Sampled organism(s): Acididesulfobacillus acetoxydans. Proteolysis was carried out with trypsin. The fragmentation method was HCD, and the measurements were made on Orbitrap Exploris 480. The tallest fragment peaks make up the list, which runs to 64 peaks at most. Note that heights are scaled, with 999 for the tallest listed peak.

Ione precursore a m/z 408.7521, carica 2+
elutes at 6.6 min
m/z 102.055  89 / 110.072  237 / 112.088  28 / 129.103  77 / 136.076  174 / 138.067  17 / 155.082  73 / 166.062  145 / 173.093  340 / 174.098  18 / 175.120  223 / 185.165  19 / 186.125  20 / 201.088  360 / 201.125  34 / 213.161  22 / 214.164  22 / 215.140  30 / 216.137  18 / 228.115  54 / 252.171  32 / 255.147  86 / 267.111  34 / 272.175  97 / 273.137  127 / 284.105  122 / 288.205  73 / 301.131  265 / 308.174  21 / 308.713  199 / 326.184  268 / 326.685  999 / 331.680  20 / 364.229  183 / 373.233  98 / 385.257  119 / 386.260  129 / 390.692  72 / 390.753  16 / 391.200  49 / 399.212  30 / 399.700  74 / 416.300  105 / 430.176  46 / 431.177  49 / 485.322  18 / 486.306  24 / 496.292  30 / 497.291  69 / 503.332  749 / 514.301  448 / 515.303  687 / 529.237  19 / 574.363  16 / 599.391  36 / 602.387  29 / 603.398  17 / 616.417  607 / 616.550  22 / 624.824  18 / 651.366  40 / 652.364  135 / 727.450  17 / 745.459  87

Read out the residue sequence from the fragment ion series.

Precursor m/z 408.7521, charge 2+, neutral mass 815.490 Da.

Starting from water plus a proton (19.018), the y series reads from the C-terminus:
y1 175.120: +156.102 = R
y2 288.205: +113.085 = L/I
y3 416.300: +128.095 = K
y4 503.332: +87.032 = S
y5 616.417: +113.085 = L/I
y6 745.459: +129.042 = E
MH+ minus the last y ion: 71.04 = A

Matched to AEISKLR, 815.487 Da calc. Telling L from I takes more than these masses.

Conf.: very strong, 99%
Fragment annotation: 175.120 [y1], 288.205 [y2], 416.300 [y3], 503.332 [y4], 252.171 [y4^2], 616.417 [y5], 308.713 [y5^2], 745.459 [y6], 373.233 [y6^2], 201.088 [b2], 485.322 [y4-18], 486.306 [y4-17], 599.391 [y5-17], 727.450 [y6-18], 364.229 [y6-18^2], 173.093 [a2], 102.055 [E immonium], 112.088 [R-17 immonium], 174.098 [a2+i]